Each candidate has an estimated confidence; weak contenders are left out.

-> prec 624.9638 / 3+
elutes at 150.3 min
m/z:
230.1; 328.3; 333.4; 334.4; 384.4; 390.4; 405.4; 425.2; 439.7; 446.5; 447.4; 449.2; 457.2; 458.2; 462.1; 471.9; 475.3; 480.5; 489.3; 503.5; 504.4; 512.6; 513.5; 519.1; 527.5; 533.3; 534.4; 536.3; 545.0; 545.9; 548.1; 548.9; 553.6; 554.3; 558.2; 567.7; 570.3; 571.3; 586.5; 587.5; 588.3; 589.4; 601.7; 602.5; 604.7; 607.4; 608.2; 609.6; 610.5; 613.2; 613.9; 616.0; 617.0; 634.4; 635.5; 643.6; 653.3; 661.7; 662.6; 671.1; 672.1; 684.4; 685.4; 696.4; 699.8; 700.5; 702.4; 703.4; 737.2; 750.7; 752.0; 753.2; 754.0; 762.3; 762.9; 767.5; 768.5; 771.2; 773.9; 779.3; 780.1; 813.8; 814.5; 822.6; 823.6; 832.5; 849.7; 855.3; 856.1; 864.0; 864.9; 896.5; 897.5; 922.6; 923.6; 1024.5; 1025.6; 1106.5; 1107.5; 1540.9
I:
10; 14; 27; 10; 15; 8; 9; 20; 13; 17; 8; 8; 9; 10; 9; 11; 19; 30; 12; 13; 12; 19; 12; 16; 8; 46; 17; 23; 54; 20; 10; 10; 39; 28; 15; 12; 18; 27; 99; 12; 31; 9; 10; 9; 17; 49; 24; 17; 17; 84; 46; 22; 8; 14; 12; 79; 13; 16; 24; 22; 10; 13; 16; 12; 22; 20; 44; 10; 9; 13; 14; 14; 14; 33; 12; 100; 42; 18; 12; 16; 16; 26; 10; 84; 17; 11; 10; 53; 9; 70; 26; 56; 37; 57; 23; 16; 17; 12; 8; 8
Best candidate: DNSGTINFQEFSSLWK [very high, 99%]
Elemental formula: C84H121N21O28; Error: +0.3 ppm; Cleavages seen: 11 of 15; Order not shown by the fragments: D1-N2, S3-G4, F11-S12, S13-L14
Labelled peaks:
mz,ion
230.1,b2
333.4,y2
384.4,y6++
425.2,b8++
457.2,b5-H2O
458.2,b5-NH3
475.3,b5
480.5,b9-H2O++
489.3,b9++
533.3,y4
534.4,y4 isotope
545.0,b10-H2O++
553.6,b10++
570.3,b6-H2O
571.3,b6-NH3
586.5,y9++
588.3,b6
589.4,b6 isotope
643.6,y10++
671.1,b12++
685.4,b7-NH3
699.8,y11++
702.4,b7
703.4,b7 isotope
750.7,y12++
767.5,y6
768.5,y6 isotope
822.6,y14++
864.0,b15++
896.5,y7
897.5,y7 isotope
1024.5,y8
1106.5,b10
1107.5,b10 isotope
1540.9,b14

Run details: Organism(s): Magallana gigas. Sample conditions: material: gill mitochondria; extract: phosphoprotein-enriched mitochondrial proteins. The protease used was trypsin. Fragmentation = CID. Low-resolution MS/MS; allow 0.5 m/z on fragment masses.